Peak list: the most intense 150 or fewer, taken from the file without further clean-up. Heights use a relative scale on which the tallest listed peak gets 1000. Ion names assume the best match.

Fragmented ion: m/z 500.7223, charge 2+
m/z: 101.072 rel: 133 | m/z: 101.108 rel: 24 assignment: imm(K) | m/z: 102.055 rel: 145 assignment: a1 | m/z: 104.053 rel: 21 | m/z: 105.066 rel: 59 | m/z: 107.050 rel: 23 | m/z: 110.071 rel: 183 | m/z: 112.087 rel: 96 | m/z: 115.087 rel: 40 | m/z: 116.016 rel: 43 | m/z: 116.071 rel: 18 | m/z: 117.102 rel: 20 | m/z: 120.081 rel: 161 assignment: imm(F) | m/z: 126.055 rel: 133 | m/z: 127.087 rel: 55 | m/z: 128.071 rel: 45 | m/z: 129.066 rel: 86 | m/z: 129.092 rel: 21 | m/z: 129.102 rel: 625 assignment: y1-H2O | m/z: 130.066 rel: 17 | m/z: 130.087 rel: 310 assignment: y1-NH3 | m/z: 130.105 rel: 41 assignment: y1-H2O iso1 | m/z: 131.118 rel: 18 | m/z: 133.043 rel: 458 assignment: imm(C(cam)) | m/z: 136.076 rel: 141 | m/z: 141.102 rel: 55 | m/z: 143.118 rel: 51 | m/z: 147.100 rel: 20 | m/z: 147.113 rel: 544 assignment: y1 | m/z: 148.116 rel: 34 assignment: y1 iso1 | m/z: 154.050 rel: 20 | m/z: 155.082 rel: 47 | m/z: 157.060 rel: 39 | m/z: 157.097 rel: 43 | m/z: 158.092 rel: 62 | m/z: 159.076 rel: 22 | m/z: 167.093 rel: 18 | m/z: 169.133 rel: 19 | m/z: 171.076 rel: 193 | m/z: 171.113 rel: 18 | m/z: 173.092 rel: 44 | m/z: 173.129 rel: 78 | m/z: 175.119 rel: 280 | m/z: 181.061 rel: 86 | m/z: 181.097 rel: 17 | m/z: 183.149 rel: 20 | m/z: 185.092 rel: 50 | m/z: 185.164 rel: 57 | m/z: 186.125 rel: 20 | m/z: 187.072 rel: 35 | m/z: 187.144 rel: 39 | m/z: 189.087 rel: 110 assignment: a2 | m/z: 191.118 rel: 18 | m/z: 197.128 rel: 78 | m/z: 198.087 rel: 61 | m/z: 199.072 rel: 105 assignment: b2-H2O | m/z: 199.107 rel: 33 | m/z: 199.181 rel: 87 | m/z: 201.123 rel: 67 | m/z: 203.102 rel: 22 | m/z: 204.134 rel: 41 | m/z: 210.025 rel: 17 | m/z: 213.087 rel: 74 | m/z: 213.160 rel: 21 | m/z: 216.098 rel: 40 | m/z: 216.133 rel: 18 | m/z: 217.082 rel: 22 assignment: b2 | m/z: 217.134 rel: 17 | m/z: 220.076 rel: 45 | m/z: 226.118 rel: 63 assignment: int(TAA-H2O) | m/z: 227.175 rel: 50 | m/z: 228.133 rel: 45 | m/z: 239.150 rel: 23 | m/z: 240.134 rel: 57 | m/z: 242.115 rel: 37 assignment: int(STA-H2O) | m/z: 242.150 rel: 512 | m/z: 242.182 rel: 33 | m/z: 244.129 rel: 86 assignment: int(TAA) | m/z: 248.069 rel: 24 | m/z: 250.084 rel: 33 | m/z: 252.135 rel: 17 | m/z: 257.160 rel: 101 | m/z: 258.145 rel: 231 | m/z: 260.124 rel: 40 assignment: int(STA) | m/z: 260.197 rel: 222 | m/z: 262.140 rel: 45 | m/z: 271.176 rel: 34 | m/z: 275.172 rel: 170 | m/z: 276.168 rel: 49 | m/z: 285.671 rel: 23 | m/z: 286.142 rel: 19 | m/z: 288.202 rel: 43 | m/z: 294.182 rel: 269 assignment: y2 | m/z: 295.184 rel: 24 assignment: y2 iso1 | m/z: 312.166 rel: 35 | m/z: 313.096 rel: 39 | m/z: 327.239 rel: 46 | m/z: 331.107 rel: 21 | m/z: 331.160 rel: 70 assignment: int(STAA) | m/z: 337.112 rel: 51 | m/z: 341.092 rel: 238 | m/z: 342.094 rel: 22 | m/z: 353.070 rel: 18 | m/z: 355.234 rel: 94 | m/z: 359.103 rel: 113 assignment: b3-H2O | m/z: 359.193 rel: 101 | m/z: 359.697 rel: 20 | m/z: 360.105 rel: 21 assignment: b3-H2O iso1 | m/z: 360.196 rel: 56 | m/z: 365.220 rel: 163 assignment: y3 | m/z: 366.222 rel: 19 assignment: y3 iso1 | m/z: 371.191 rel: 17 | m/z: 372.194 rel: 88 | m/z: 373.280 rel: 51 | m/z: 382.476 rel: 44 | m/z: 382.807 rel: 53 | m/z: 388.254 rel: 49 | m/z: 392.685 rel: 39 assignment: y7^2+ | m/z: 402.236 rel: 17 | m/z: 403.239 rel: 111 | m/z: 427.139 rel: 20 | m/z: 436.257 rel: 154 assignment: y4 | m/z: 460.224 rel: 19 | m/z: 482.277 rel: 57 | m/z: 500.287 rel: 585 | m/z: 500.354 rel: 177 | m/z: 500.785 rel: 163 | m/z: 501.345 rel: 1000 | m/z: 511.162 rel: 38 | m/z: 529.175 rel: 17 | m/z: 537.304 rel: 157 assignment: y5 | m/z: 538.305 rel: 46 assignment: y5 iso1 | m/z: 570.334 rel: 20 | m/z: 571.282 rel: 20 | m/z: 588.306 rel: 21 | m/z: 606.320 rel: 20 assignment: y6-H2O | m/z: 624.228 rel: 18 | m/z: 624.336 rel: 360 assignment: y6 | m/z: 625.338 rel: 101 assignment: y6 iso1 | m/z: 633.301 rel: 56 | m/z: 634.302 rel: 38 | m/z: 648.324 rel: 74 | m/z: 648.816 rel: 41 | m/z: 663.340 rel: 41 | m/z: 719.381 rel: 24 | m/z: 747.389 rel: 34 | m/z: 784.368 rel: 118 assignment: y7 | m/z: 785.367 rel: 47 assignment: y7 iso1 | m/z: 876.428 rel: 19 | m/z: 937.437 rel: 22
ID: ESC[Carbamidomethyl]STAAFK
Conf.: high
Monoisotopic mass: 999.4331 Da | Observed mass: 999.430 Da | Stretches of unproven order: E1-S2

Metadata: Sample origin: Homo sapiens. Conditions of this sample: material: liver tissue; method: LC-MS/MS, Q Exactive HF. Fragmentation | HCD.